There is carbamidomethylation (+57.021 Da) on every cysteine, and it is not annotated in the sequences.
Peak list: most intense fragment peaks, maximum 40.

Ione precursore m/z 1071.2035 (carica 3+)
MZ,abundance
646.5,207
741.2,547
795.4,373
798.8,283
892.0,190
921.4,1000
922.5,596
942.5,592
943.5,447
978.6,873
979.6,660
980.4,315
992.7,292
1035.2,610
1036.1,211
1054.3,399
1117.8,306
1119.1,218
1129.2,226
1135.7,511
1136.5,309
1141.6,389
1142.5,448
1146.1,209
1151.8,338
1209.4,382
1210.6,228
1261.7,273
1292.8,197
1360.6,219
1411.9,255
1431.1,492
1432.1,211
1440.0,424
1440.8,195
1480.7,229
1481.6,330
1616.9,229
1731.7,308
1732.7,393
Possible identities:
* LIQPLTEFPM(+15.99)TSELDPLEYGPSTSTITSK | fairly confident, 90%
Mods: oxidation on M10; Molecular formula: C143H227N31O50S; Calculated mass: 3210.5894 Da; Precursor mass error: -0.2 ppm; Matched intensity: 56%; Bonds covered: 7 of 28; Protein's organism: Ceratopteris richardii; Specificity: one end was not made by the enzyme
Peak labels:
921.4	y9
978.6	y10
1141.6	y11
1480.7	y14
741.2	y14(2+)
798.8	y15(2+)
1135.7	y21(2+)
1209.4	y22(2+)
795.4	b7
942.5	b8
1616.9	b14
1731.7	b15
1117.8	b19(2+)
1146.1	b20(2+)
922.5	y9 iso1
943.5	b8 iso1
979.6	y10 iso1
1732.7	b15 iso1

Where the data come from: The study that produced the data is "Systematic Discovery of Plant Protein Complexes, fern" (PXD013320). Taxon: Ceratopteris richardii. Recorded for this sample: run type: fraction series; material: frond extract; extract: native extract, size exclusion chromatography. Digested with trypsin. Measured on Orbitrap Fusion. Fragment tolerance: 0.5 m/z.